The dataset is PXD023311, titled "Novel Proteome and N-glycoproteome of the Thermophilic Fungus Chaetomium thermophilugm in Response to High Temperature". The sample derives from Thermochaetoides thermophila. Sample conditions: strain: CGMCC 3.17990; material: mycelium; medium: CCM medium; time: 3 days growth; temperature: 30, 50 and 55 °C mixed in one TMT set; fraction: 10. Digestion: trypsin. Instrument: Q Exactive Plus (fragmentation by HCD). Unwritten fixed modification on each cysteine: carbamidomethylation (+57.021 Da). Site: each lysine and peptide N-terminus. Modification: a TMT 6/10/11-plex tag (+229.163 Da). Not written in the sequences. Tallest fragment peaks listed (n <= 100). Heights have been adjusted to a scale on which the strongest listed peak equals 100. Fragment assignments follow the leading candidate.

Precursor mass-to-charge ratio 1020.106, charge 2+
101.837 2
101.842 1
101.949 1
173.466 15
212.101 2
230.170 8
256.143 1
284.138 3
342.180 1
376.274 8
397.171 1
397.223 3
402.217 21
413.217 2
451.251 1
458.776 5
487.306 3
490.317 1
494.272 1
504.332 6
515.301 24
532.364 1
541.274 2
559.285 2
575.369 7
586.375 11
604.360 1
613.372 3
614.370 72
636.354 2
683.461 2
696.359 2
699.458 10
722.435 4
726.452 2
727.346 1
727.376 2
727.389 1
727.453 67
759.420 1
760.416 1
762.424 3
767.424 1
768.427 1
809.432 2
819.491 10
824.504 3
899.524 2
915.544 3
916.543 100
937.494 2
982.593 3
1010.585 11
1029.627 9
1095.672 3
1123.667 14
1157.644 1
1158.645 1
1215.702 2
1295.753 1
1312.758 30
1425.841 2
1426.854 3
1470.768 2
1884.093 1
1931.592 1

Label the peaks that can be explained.
y6+ (916.54); b4+ (614.37); b5+ (727.45); y9+ (1312.76); b3+ (515.30); b2+ (402.22); b8+ (1123.67); b7+ (1010.59); a4+ (586.38); y5+ (819.49); a5+ (699.46); y7+ (1029.63); cleaved tag (230.17); y1+ (376.27); y3+ (575.37); y2+ (504.33); y4+ (722.44); a7+ (982.59); b6+ (824.50); a3+ (487.31); internal PW (284.14); internal IPW (397.22); a8+ (1095.67); y10+ isotope (1426.85); y10+ (1425.84); y8+ (1215.70); internal PPFA (413.22); internal PPFAQ (541.27); y6-NH3+ (899.52); internal PPF (342.18); internal PW-CO (256.14); internal PWLP (494.27)

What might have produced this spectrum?
GDLVIPWLPPFAQK
ID confidence: confident, 99%

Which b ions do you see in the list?
b2, b3, b4, b5, b6, b7 and b8.

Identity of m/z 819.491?
The peak at m/z 819.491 is assigned to y5+, which represents the last 5 residues (PFAQK), charge 1+.